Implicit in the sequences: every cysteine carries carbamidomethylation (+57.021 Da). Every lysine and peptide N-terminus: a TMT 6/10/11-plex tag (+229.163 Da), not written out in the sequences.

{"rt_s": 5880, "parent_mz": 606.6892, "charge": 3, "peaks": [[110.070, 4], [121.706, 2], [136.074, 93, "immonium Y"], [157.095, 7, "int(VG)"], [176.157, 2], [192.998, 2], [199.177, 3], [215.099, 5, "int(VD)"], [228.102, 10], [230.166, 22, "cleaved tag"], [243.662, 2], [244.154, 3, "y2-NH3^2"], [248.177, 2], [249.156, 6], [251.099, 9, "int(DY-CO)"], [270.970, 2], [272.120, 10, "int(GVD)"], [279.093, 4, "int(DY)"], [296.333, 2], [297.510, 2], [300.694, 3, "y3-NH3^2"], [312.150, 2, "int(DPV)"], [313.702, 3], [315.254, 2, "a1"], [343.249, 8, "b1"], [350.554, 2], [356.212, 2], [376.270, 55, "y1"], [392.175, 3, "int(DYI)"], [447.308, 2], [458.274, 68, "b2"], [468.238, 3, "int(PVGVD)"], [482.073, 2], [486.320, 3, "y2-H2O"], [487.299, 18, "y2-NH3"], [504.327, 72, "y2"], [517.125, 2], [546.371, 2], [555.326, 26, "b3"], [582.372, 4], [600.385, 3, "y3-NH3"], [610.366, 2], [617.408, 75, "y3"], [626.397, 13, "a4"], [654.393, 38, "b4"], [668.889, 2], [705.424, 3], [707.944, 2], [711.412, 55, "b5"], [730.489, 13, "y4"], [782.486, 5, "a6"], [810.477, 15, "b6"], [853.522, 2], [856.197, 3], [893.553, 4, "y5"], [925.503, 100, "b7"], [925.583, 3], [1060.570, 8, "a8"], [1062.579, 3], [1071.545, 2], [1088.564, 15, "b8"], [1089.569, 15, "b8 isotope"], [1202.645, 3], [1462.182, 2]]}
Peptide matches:
* IDPVGVDYILQK [very high, 99%]
Modified residues: only the fixed ones
Chemical formula: C79[13C]8H142N16[15N]2O23
Cleavages seen: 11 of 11
From protein: Bridge-like lipid transfer protein family member 1 (Bltp1, A2AAE1)
Taxon: Mus musculus
Measured neutral mass: 1817.046 Da

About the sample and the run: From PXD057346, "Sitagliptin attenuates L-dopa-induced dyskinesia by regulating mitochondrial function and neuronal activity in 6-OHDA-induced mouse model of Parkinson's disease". The biological source of the sample is Mus musculus. Experimental condition: run type: fraction series; material: striatum; mixed conditions: vehicle + L-dopa and sitagliptin + L-dopa; fraction: fraction 09. enzyme=trypsin. Mass spectrometer: Orbitrap Exploris 240. Fragmentation method: HCD.